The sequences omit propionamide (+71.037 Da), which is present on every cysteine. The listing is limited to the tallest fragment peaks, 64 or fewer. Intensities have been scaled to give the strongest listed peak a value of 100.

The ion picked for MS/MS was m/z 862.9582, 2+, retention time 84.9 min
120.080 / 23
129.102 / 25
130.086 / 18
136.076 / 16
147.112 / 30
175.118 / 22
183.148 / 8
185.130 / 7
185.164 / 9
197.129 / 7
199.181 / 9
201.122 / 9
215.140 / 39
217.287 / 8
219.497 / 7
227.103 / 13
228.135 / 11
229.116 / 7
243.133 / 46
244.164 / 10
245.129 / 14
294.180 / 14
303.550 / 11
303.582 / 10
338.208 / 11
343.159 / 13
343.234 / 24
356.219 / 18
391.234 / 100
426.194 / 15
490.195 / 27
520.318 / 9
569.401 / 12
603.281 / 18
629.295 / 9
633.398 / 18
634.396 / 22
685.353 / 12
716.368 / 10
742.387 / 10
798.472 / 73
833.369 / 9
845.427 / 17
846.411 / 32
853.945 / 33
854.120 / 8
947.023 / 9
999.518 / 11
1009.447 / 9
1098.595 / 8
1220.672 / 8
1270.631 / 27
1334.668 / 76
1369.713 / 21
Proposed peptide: EILVGDVGVTITDPFK and a sodium ion in place of a proton (+21.982 Da), position not fixed by the fragments
Probability correct: 90%
Runners-up: none found
Fragment matches: 120.080 F immonium, 129.102 y1-H2O, 130.086 y1-NH3, 147.112 y1, 201.122 int. VT, 215.140 a2, 243.133 b2, 245.129 int. PF, 294.180 y2, 338.208 b3-H2O, 356.219 b3, 391.234 y3, 629.295 y5, 685.353 y13++, 742.387 y6, 853.945 precursor-H2O++, 999.518 y9, 1098.595 y10, 1270.631 y12, 1334.668 b13, 1369.713 y13

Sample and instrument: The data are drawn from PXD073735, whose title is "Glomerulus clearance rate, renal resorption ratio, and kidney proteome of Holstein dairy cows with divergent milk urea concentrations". Organism: Bos taurus. Sample conditions: strain: German Holstein; material: kidney cortex and medulla; medium: total mixed ration, 15% crude protein. The digestion used trypsin. Run on Q Exactive HF.